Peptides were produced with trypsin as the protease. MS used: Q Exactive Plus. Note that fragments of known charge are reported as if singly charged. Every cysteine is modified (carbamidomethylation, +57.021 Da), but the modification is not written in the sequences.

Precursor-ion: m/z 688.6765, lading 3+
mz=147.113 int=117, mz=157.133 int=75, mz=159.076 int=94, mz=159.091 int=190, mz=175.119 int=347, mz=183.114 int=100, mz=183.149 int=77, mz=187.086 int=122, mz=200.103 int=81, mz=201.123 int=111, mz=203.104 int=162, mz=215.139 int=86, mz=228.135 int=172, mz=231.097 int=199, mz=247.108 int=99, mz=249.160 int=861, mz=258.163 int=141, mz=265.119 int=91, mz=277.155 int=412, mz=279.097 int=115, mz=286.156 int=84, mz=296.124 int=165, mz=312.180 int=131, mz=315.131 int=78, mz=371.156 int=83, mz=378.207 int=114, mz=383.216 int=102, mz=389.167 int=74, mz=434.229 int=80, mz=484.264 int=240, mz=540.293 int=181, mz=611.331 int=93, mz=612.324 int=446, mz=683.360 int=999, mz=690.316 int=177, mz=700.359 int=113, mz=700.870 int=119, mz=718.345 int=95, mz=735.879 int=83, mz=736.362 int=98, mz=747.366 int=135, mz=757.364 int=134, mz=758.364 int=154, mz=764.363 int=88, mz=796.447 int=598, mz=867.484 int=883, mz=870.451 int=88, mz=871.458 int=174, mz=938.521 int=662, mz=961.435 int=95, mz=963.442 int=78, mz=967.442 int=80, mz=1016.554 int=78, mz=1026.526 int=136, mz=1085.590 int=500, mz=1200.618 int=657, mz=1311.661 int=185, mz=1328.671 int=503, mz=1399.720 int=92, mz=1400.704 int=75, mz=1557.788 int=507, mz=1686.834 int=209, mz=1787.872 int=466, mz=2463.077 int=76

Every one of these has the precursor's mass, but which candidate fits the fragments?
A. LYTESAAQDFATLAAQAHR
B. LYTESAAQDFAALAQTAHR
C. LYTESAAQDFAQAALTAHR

Select B (LYTESAAQDFAALAQTAHR).

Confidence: almost certain, 99%
Fragment annotation: 683.360 (y(6)); 867.484 (y(8)); 249.160 (a(2)); 938.521 (y(9)); 1200.618 (y(11)); 796.447 (y(7)); 1557.788 (y(15)); 1328.671 (y(12)); 1085.590 (y(10)); 1787.872 (y(17)); 612.324 (y(5)); 277.155 (b(2)); 175.119 (y(1)); 484.264 (y(4)); 1686.834 (y(16)); 231.097 (int TE); 1311.661 (y(12)-NH3); 203.104 (int TE-CO); 312.180 (y(2)); 378.207 (b(3)); 700.359 (y(13)++); 383.216 (y(3)); 247.108 (int YT-H2O); 736.362 (b(7)); 718.345 (b(7)-H2O); 961.435 (b(9)-H2O); 159.076 (int SA); 1399.720 (y(13)); 265.119 (int YT); 735.879 (y(14)++); 200.103 (int AQ); 315.131 (int AQD); 389.167 (int TESA)